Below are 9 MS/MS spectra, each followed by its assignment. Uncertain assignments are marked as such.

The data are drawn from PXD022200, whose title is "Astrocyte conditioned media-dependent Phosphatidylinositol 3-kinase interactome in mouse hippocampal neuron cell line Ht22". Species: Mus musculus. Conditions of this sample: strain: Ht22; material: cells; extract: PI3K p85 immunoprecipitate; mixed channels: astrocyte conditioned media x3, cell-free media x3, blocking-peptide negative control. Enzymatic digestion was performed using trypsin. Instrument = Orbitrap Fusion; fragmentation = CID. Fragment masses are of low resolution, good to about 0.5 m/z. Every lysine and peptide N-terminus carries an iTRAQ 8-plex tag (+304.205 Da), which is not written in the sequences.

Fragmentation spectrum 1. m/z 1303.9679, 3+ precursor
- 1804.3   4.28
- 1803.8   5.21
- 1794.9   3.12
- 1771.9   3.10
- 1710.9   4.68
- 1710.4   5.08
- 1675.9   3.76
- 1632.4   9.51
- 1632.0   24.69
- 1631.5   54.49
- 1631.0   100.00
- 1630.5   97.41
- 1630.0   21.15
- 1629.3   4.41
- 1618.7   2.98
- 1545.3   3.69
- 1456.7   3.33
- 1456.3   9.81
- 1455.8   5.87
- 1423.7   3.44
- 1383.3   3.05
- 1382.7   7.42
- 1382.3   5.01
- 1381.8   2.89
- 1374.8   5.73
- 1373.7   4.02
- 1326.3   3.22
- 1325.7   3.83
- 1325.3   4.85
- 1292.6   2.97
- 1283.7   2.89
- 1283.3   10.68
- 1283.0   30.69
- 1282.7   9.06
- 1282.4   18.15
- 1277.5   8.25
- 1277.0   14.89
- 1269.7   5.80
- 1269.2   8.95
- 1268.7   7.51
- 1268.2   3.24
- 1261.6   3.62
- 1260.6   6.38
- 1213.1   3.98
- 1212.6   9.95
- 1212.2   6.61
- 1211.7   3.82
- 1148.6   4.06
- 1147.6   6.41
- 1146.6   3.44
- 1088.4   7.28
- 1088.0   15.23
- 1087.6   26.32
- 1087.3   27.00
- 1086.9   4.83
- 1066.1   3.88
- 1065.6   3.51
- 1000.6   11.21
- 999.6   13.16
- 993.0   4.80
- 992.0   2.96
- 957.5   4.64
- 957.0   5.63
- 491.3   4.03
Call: unknown

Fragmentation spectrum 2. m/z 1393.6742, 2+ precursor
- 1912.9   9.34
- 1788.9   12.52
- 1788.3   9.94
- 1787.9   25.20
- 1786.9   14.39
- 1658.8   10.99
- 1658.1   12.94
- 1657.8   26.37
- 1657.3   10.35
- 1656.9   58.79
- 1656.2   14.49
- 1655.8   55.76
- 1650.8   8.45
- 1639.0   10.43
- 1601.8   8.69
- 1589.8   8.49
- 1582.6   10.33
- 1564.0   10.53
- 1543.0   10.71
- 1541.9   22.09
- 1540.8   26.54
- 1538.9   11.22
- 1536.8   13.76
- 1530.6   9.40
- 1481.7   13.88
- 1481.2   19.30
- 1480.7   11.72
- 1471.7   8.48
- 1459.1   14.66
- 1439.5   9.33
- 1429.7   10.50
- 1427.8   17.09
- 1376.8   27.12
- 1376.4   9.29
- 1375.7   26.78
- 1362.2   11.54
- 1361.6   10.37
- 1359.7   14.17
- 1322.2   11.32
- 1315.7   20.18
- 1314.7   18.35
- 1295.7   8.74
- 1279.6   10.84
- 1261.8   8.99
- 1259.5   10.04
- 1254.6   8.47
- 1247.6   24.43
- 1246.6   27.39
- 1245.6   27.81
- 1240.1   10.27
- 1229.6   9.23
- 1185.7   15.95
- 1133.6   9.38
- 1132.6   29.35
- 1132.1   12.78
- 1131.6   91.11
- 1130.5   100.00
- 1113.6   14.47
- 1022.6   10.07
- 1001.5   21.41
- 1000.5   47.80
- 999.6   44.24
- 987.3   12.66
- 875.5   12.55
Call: EQQNAFYEILN(+0.98)MPNLN(+0.98)EEQR
Probability: 30%
Lower-ranked matches: EQQNAFYEILN(+0.98)MPNLNEEQR picked at isotope +1 (30%); EQQNAFYEILN(+0.98)MPNLNEEQ(+0.98)R (15%); EQQNAFYEILN(+0.98)MPN(+0.98)LNEEQR (15%)
Interpreted peaks under the best match: 875.5 b5+ | 1000.5 y8+ | 1001.5 y8+ 13C | 1022.6 b6+ | 1131.6 y9+ | 1185.7 b7+ | 1246.6 y10+ | 1247.6 y10+ 13C | 1314.7 b8+ | 1359.7 y11+ | 1427.8 b9+ | 1540.8 b10+ | 1541.9 b10+ 13C | 1601.8 y13+ | 1655.8 b11+ | 1786.9 b12+

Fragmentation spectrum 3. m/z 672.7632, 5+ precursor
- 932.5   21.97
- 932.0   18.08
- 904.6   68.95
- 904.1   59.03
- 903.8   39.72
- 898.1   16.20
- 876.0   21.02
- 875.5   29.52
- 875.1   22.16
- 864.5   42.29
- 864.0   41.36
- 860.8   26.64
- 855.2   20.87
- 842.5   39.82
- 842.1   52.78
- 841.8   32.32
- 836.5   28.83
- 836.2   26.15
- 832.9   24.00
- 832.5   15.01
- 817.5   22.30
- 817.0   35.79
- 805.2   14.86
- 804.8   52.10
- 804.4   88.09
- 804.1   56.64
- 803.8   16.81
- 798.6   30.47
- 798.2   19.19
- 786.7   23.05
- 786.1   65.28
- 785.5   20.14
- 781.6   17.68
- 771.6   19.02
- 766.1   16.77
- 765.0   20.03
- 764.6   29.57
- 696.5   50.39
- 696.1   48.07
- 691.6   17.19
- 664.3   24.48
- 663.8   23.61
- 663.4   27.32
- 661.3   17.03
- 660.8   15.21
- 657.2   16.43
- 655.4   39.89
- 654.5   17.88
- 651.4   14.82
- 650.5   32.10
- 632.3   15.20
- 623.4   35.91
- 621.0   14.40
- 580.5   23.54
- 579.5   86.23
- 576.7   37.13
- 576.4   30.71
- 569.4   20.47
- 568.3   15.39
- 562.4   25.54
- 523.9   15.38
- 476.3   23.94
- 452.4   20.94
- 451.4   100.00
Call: NGFIQSLKDDPSQSANVLGEAQK picked at isotope +1
Probability: 50%
Lower-ranked matches: NGFIQSLKDDPSQSAN(+0.98)VLGEAQK (15%); NGFIQSLKDDPSQ(+0.98)SANVLGEAQK (10%); N(+0.98)GFIQSLKDDPSQSANVLGEAQK (5%)
Interpreted peaks under the best match: 451.4 y1+ | 452.4 y1+ 13C | 476.3 b2+ | 562.4 y2-NH3+ | 579.5 y2+ | 580.5 y2+ 13C | 623.4 b3+ | 650.5 y3+ | 651.4 y3+ 13C | 817.0 y13++ | 836.5 y5+ | 864.0 b10++ | 864.5 b5+ | 932.0 y15++

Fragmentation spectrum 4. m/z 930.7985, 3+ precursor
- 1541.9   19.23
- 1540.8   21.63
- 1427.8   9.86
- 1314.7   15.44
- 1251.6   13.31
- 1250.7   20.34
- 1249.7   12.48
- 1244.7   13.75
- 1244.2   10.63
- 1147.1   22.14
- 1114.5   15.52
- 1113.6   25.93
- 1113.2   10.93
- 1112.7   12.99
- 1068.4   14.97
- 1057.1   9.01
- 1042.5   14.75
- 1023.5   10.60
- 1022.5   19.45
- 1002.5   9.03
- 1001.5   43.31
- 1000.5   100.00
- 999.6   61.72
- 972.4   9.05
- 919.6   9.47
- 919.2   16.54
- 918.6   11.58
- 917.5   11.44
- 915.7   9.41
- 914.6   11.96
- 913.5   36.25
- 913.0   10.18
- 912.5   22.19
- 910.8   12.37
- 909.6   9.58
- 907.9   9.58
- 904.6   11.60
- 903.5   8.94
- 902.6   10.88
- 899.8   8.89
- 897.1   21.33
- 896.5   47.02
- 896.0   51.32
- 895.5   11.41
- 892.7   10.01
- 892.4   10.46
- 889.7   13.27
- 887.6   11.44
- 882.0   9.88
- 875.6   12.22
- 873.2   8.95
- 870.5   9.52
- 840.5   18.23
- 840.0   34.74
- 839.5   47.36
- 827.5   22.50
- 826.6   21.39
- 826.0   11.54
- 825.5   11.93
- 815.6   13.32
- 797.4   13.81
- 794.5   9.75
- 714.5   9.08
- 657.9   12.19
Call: EQQNAFYEILHLPNLN(+0.98)EEQR
Probability: 35%
Lower-ranked matches: EQQNAFYEILHLPNLNEEQ(+0.98)R (30%); EQQNAFYEILHLPNLNEEQR picked at isotope +1 (25%); EQQNAFYEILHLPN(+0.98)LNEEQR (5%)
Interpreted peaks under the best match: 839.5 b11++ | 875.6 b5+ | 896.0 b12++ | 903.5 y7+ | 1000.5 y8+ | 1001.5 y8+ 13C | 1022.5 b6+ | 1023.5 b6+ 13C | 1113.6 y9+ | 1114.5 y9+ 13C | 1244.7 b18++ | 1250.7 y10+ | 1251.6 y10+ 13C | 1314.7 b8+ | 1427.8 b9+ | 1540.8 b10+ | 1541.9 b10+ 13C

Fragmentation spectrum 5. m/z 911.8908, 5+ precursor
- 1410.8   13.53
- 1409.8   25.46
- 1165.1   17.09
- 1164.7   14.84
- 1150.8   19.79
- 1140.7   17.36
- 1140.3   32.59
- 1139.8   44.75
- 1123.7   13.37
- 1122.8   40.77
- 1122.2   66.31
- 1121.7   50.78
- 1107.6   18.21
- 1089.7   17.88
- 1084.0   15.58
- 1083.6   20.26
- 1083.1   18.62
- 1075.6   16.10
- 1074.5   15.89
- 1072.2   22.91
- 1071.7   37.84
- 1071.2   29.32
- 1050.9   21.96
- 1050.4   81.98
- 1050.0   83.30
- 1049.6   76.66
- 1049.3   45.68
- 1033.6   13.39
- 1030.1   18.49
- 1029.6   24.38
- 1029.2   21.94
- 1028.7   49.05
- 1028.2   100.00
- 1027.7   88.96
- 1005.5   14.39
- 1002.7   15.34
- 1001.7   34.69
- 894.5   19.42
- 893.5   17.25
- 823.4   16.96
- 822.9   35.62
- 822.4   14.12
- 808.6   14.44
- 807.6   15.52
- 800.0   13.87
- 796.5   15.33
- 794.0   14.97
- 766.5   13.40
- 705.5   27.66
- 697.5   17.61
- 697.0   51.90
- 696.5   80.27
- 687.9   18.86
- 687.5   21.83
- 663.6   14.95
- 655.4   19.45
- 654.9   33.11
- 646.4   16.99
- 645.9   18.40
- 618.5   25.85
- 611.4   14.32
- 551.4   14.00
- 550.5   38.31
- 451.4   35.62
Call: SLLSTGDENSTPGDAFGEMVTSPLTQLTLQASPLQIVK picked at isotope +1
Probability: 65%
Lower-ranked matches: SLLSTGDENSTPGDAFGEMVTSPLTQLTLQASPLQ(+0.98)IVK (15%)
A deamidated peptide is hard to tell from a heavier isotope of the unmodified one.
Interpreted peaks under the best match: 451.4 y1+ | 550.5 y2+ | 551.4 y2+ 13C | 618.5 b3+ | 663.6 y3+ | 687.5 b4-H2O+ | 705.5 b4+ | 1001.7 y6+ | 1002.7 y6+ 13C | 1027.7 y16++ | 1071.2 y17++ | 1089.7 b8-H2O+ | 1107.6 b8+ | 1121.7 y18++ | 1409.8 b11+ | 1410.8 b11+ 13C

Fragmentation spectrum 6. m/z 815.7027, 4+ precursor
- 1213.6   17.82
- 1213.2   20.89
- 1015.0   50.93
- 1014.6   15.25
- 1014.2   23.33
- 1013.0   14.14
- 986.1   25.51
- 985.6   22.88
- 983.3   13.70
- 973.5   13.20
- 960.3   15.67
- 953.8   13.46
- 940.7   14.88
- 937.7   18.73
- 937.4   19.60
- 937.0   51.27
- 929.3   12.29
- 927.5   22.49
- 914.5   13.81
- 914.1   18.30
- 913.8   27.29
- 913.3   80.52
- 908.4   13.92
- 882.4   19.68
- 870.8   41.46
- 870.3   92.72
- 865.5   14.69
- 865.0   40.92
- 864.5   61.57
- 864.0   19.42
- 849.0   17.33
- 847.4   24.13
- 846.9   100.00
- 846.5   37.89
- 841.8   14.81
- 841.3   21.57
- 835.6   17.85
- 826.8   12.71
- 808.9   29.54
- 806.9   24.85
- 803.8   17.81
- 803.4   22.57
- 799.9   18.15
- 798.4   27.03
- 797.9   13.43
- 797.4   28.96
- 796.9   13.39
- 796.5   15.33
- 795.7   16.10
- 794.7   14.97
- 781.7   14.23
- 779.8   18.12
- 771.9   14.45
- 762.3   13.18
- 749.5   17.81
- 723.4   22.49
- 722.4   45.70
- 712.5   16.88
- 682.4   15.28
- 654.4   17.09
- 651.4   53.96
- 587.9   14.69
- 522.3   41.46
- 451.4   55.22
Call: N(+0.98)GFIQSLKDDPSQSANLLAEAK
Probability: 80%
Lower-ranked matches: NGFIQ(+0.98)SLKDDPSQSANLLAEAK (10%)
These differ only in where the modification sits.
Interpreted peaks under the best match: 451.4 y1+ | 522.3 y2+ | 651.4 y3+ | 722.4 y4+ | 723.4 y4+ 13C | 749.5 b8++ | 806.9 b9++ | 835.6 y5+ | 864.5 b10++ | 913.3 b11++ | 1213.2 b17++

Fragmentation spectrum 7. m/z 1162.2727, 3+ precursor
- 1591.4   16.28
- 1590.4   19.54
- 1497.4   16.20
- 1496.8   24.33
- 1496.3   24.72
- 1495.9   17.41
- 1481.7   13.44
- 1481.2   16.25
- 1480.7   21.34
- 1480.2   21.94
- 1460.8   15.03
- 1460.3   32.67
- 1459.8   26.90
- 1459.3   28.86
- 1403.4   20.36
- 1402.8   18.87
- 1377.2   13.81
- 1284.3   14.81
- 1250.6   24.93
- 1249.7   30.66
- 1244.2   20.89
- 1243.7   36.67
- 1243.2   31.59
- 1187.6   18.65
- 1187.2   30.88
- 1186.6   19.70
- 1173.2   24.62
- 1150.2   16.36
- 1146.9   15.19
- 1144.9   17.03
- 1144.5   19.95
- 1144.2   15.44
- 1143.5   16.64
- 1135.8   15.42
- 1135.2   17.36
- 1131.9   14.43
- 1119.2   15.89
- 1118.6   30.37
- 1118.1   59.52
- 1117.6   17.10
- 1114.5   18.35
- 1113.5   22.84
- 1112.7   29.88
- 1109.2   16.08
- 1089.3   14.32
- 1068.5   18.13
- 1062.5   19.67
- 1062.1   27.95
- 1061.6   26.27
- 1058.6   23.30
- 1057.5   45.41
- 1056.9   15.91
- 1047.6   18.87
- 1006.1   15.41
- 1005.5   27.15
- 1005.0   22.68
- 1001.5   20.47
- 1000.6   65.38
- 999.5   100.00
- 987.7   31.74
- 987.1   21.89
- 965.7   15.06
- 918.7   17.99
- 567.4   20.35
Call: FNKEQQN(+0.98)AFYEILHLPNLNEEQR picked at isotope +1
Probability: 20%
Lower-ranked matches: FN(+0.98)KEQQNAFYEILHLPNLNEEQ(+0.98)R (20%); FNKEQQ(+0.98)NAFYEILHLPNLNEEQR picked at isotope +1 (5%); FN(+0.98)KEQQNAFYEILHLPNLN(+0.98)EEQR (5%)
Interpreted peaks under the best match: 999.5 y8+ | 1000.6 y8+ 13C | 1005.0 b11++ | 1061.6 b12++ or b21+++ | 1109.2 b13-H2O++ | 1112.7 y9+ | 1113.5 y9+ 13C | 1118.1 b13++ | 1186.6 b14++ | 1243.2 b15++ | 1249.7 y10+ | 1250.6 y10+ 13C | 1459.8 y21++

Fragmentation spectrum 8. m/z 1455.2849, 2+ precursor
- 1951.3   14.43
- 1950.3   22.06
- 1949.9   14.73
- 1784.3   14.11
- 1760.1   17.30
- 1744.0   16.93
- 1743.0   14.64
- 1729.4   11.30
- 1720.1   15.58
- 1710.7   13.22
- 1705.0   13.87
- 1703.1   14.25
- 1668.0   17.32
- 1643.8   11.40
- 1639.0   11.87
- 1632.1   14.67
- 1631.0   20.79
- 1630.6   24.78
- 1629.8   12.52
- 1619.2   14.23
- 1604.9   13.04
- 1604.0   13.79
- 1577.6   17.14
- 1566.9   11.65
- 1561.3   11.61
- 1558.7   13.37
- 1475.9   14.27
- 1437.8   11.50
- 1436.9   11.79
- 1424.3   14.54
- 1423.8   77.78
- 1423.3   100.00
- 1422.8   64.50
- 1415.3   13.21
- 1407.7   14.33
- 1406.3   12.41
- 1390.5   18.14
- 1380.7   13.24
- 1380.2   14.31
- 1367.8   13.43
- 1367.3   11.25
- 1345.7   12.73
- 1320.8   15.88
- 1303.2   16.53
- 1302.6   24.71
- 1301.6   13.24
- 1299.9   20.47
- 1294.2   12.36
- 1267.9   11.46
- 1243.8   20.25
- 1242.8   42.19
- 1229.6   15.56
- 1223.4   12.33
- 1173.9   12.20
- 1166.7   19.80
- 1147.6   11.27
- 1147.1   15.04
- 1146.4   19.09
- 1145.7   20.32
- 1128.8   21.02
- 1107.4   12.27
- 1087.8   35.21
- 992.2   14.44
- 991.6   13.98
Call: no peptide assigned

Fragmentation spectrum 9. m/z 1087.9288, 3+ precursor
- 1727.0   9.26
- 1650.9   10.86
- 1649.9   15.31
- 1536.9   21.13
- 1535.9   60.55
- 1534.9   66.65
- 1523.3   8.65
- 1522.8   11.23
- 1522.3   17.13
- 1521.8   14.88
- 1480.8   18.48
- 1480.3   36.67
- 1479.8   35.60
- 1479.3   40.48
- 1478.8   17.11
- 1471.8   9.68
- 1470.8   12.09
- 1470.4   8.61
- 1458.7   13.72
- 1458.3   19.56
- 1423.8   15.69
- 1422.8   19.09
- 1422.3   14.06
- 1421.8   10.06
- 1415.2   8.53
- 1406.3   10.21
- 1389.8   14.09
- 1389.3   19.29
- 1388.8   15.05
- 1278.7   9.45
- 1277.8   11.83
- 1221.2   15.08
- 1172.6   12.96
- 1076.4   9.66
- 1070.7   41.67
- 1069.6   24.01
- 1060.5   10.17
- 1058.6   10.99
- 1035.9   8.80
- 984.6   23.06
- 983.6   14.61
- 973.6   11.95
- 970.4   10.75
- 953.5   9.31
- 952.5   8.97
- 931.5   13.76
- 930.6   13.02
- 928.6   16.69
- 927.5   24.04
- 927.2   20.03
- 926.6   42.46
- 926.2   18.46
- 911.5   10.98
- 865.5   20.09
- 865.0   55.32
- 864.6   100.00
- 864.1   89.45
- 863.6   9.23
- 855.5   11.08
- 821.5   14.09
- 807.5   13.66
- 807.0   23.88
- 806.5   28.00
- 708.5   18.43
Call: NGFIQSLKDDPSQSTN(+0.98)VLGEAK
Probability: 35%
Lower-ranked matches: N(+0.98)GFIQSLKDDPSQSTNVLGEAK (20%); NGFIQSLKDDPSQ(+0.98)STNVLGEAK (10%); NGFIQ(+0.98)SLKDDPSQSTNVLGEAK (10%)
These differ only in where the modification sits.
Interpreted peaks under the best match: 708.5 y4+ | 806.5 b9++ | 821.5 y5+ | 864.1 b10++ | 864.6 b5+ | 1221.2 b17++ | 1277.8 b18++ | 1406.3 b21++ | 1422.3 y21++ | 1727.0 b10+